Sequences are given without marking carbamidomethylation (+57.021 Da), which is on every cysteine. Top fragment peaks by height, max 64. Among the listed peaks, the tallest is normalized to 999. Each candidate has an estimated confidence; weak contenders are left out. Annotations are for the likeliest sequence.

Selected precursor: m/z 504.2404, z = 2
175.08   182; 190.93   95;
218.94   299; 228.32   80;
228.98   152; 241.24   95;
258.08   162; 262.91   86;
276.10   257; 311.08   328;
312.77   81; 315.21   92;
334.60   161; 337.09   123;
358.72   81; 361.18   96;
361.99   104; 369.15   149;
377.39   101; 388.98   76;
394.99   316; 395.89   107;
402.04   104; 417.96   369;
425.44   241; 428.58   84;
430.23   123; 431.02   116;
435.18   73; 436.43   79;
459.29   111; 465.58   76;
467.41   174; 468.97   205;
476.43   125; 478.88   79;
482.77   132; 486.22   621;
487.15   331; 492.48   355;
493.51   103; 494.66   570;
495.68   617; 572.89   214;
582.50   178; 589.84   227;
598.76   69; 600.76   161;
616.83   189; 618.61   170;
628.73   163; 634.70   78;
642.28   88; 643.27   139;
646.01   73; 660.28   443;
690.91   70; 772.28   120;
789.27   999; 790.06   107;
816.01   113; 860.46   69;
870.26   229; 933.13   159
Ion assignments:
175.08  y1
361.18  y2
417.96  y3
660.28  y5
789.27  y6
394.99  y6++
860.46  y7
218.94  b2
190.93  a2
Proposed sequence: FAENQGWR (99%)
Elemental formula: C45H62N14O13
Intensity explained: 24%
Bonds covered: 6 of 7
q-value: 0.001
Source protein: Peptide chain release factor 1 (prfA, A0A2T5IN49)
Location: 137-144
Precursor neutral mass: 1006.466 Da
Order not fixed by the main ion series: N4-Q5

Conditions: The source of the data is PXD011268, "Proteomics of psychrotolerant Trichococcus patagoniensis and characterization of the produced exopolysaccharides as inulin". The sample was obtained from Trichococcus patagoniensis. Peptides were generated by digestion with trypsin. Instrument: LTQ Orbitrap, CID. The fragment scans are low resolution (about ±0.5 m/z).